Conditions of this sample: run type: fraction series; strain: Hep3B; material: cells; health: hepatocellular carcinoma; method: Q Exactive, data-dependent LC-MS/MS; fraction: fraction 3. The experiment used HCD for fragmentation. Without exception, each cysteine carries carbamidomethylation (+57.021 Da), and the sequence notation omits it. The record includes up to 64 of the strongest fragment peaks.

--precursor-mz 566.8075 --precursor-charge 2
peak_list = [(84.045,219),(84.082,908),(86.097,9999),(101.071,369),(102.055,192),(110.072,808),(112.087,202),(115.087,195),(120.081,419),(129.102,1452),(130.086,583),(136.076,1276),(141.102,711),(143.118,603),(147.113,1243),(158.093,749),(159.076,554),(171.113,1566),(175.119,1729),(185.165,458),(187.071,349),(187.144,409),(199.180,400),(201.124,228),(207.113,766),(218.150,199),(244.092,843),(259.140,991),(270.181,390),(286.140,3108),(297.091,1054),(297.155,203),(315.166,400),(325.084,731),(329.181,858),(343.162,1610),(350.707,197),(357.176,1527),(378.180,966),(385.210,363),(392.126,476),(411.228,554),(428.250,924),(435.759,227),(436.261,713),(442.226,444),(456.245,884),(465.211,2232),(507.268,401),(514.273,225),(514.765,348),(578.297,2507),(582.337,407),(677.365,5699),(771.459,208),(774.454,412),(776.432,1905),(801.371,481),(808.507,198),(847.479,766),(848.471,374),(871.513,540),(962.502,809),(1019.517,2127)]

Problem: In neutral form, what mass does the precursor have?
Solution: The value is 1131.600 Da, the product of (m/z − 1.00728) and 2.

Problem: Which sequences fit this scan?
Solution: IGDAVVISCAK (near certain)

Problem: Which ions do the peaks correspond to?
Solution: 84.082 (Imm-K-NH3), 86.097 (Imm-L/I), 129.102 (y1-H2O), 130.086 (y1-NH3), 143.118 (a2), 147.113 (y1), 159.076 (internal DA-CO), 171.113 (b2), 187.071 (internal DA), 201.124 (y2-NH3), 218.150 (y2), 244.092 (internal GDA), 270.181 (internal AVV), 286.140 (b3), 329.181 (a4), 343.162 (internal GDAV), 357.176 (b4), 378.180 (y3), 385.210 (internal DAVV), 428.250 (a5), 456.245 (b5), 465.211 (y4), 578.297 (y5), 677.365 (y6), 776.432 (y7), 847.479 (y8), 962.502 (y9), 1019.517 (y10)

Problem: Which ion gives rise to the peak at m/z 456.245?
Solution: It is b5 at m/z 456.245: the first 5 residues (IGDAV), charge 1+.